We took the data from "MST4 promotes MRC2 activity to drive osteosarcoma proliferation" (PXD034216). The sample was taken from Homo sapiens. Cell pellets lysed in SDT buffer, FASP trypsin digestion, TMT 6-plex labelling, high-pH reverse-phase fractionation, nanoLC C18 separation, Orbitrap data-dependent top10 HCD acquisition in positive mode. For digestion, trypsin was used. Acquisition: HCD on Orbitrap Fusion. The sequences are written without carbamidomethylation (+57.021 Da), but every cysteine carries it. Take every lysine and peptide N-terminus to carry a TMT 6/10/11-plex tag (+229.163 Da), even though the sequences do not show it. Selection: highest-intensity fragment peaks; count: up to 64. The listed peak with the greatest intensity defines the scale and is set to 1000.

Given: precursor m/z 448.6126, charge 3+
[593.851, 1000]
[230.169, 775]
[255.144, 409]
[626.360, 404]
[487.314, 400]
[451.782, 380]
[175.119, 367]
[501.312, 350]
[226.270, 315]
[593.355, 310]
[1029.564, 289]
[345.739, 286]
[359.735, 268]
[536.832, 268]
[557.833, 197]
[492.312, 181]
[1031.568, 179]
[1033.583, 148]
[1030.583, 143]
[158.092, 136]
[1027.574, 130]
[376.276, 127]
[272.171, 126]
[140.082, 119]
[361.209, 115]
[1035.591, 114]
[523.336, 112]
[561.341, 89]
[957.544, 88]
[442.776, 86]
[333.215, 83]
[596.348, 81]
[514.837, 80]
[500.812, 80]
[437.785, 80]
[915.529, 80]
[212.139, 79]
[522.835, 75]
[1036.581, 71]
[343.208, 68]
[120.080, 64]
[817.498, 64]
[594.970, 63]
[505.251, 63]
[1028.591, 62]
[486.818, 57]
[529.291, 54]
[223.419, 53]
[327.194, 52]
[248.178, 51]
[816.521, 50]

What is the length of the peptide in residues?
Residues: 8.

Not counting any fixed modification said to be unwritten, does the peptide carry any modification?
The answer is no.

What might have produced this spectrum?
1. MKPSVAPR | very strong, 99%

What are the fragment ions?
- 230.169: whole tag
- 255.144: y_2-NH3
- 626.360: y_6
- 451.782: b_4 2+
- 175.119: y_1
- 501.312: b_5 2+
- 359.735: b_2 2+
- 536.832: b_6 2+
- 492.312: y_7 2+
- 158.092: y_1-NH3
- 272.171: y_2
- 361.209: b_1
- 442.776: b_4-H2O 2+
- 333.215: a_1
- 343.208: y_3

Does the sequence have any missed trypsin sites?
No, none.

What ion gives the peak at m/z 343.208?
Assignment for m/z 343.208: y_3, i.e. the last 3 residues (APR), charge 1+.